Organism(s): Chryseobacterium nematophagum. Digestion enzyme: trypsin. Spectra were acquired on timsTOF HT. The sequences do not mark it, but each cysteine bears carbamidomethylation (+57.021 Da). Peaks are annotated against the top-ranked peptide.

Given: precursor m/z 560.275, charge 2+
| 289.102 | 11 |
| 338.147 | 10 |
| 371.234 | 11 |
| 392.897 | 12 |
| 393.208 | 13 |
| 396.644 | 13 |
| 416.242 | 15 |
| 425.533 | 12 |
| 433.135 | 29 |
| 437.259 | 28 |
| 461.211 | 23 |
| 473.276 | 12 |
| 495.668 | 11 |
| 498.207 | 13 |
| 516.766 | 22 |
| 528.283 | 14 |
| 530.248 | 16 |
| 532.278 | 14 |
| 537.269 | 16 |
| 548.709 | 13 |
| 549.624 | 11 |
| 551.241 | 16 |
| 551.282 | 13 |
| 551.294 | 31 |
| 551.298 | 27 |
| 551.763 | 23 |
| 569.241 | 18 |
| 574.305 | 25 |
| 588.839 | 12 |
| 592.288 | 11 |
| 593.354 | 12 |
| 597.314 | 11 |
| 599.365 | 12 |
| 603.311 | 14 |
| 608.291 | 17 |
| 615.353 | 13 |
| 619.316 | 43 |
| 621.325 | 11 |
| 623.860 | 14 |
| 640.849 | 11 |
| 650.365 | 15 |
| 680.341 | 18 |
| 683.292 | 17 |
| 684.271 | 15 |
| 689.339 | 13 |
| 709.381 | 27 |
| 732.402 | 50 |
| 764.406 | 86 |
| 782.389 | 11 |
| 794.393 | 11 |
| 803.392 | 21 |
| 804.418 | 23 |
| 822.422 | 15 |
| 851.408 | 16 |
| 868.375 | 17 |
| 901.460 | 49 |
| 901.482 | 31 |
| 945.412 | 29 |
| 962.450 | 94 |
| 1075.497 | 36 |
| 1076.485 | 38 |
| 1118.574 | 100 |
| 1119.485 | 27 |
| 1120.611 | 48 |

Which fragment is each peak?
551.294 -> y5 | 650.365 -> y6 +V | 764.406 -> y7 +N | 901.460 -> y8 +H | 516.766 -> y9^2 +M | 569.241 -> b5 | 945.412 -> b9 | 551.241 -> b5-H2O | 551.763 -> prec-NH3^2

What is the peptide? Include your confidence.
SMHNVGATFR (99%)

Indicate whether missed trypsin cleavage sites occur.
Zero missed sites.

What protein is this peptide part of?
TrmH family RNA methyltransferase (D1632_02485, A0A3M7LDQ1), residues 35 to 44; number of other genes with the same peptide: 1.